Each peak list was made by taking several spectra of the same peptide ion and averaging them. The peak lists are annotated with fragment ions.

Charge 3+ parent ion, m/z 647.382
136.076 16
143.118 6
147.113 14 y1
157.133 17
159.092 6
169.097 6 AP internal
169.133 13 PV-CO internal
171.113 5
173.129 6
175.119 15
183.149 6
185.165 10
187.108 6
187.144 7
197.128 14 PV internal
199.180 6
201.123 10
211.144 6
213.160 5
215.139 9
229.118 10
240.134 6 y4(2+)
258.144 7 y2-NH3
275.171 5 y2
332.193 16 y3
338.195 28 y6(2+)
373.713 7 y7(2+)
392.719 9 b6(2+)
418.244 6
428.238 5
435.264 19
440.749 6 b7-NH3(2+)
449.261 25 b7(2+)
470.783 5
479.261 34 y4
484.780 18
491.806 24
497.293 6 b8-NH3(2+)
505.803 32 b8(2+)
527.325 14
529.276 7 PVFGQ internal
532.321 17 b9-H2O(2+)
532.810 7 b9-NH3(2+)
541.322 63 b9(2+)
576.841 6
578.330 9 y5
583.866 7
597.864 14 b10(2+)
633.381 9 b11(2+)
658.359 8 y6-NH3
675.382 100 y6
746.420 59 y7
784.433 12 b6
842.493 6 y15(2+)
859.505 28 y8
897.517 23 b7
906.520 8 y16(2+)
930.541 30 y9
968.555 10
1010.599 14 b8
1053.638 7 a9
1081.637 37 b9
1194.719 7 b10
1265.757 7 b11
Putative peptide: KQLREELLAIAPVFGQK (0.99)
Mods: none; Calculated mass: 1939.1255 Da; Matched intensity: 73%; Bonds covered: 13 of 16; Protein match: Stringent starvation protein A (sspA, P0ACA3); Taxon: Escherichia coli

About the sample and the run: Organism: Escherichia coli. MS2 fragmentation method: HCD.